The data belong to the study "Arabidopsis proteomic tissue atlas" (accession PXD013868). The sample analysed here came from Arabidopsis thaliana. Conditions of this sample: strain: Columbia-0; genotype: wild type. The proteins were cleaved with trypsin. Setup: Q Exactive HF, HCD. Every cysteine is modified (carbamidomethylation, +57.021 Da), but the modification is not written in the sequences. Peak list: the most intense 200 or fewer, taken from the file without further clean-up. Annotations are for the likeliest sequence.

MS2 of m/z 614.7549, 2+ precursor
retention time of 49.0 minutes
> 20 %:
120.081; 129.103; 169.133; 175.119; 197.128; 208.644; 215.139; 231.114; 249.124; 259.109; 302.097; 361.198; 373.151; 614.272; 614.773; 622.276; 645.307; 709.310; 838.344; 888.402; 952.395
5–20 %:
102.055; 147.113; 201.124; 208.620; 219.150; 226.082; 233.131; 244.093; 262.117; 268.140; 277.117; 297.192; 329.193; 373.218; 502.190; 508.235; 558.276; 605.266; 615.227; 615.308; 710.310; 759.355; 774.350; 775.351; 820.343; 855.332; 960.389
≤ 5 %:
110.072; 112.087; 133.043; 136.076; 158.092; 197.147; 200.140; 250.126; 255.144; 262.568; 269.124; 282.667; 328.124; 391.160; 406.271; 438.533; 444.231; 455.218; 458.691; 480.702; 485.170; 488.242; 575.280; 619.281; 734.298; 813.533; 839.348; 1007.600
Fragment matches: y1 175.119, y2 361.198, y3 508.235, y4 622.276, y5 709.310, y6 838.344, y7 952.395, b2 277.117, b3 391.160, y1-NH3 158.092, y4-CH4SO 558.276, y5-CH4SO 645.307, y6-CH4SO 774.350, y6-H2O 820.343, b2-H2O 259.109, b3-H2O 373.151, b4-H2O 502.190, a1 102.055, a2 249.124, int NE-H2O 226.082, int NE 244.093, int FN 262.117, R-NH3 immonium 112.087, F immonium 120.081, a2 13C 250.126, y5 13C 710.310, y6-CH4SO 13C 775.351, y6 13C 839.348
Candidate peptides:
  EFNESNM(ox)WR (0.99)
Mods: oxidation on M7
Elemental formula: C52H73N15O18S
Monoisotopic mass: 1227.4979 Da
Bond coverage: 7 of 8
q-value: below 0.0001
Residues whose order the peaks leave open: E1-F2